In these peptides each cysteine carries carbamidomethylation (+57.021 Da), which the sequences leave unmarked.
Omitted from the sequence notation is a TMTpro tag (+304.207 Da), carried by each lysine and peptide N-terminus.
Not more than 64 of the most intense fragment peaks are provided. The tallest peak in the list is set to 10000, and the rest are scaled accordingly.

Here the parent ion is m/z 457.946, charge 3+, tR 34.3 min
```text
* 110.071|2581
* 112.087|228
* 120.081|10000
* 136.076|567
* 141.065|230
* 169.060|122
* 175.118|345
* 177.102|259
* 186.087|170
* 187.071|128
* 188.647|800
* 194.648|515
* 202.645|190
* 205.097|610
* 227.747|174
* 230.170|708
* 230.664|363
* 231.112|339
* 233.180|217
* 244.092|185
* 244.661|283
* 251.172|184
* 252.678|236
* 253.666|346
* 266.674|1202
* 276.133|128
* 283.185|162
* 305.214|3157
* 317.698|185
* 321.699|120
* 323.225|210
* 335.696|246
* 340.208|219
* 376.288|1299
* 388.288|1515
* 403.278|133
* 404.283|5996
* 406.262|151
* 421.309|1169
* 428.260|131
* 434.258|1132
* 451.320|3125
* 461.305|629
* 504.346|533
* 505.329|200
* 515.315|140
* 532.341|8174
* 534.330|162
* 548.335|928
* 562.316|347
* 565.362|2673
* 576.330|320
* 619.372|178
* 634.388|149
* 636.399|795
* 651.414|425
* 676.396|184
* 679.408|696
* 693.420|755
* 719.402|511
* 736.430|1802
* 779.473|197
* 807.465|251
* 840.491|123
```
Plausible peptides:
1) VQFGANK (0.99)
PTMs: only the fixed ones
Formula: C50[13C]14H104N12[15N]4O16
Backbone bonds with an ion: 6 of 6
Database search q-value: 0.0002
Residues whose order the peaks leave open: none
What each peak is:
```text
* 110.071|2581 [none]
* 112.087|228 [none]
* 120.081|10000 [F immonium]
* 136.076|567 [none]
* 141.065|230 [none]
* 169.060|122 [none]
* 175.118|345 [none]
* 177.102|259 [FG-CO internal]
* 186.087|170 [AN internal]
* 187.071|128 [none]
* 188.647|800 [none]
* 194.648|515 [none]
* 202.645|190 [none]
* 205.097|610 [FG internal]
* 227.747|174 [none]
* 230.170|708 [none]
* 230.664|363 [none]
* 231.112|339 [none]
* 233.180|217 [none]
* 244.092|185 [none]
* 244.661|283 [none]
* 251.172|184 [none]
* 252.678|236 [none]
* 253.666|346 [none]
* 266.674|1202 [none]
* 276.133|128 [QF internal]
* 283.185|162 [y2++]
* 305.214|3157 [whole tag]
* 317.698|185 [none]
* 321.699|120 [none]
* 323.225|210 [none]
* 335.696|246 [none]
* 340.208|219 [none]
* 376.288|1299 [a1]
* 388.288|1515 [none]
* 403.278|133 [none]
* 404.283|5996 [b1]
* 406.262|151 [none]
* 421.309|1169 [none]
* 428.260|131 [none]
* 434.258|1132 [none]
* 451.320|3125 [y1]
* 461.305|629 [none]
* 504.346|533 [a2]
* 505.329|200 [none]
* 515.315|140 [b2-NH3]
* 532.341|8174 [b2]
* 534.330|162 [none]
* 548.335|928 [y2-NH3]
* 562.316|347 [none]
* 565.362|2673 [y2]
* 576.330|320 [none]
* 619.372|178 [y3-NH3]
* 634.388|149 [none]
* 636.399|795 [y3]
* 651.414|425 [a3]
* 676.396|184 [y4-NH3]
* 679.408|696 [b3]
* 693.420|755 [y4]
* 719.402|511 [b4-NH3]
* 736.430|1802 [b4]
* 779.473|197 [a5]
* 807.465|251 [b5]
* 840.491|123 [y5]
```

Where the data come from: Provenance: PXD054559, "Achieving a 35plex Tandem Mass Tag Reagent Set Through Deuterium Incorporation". Species: Homo sapiens. Recorded for this sample: material: cells. Proteins were digested with trypsin. These are HCD spectra.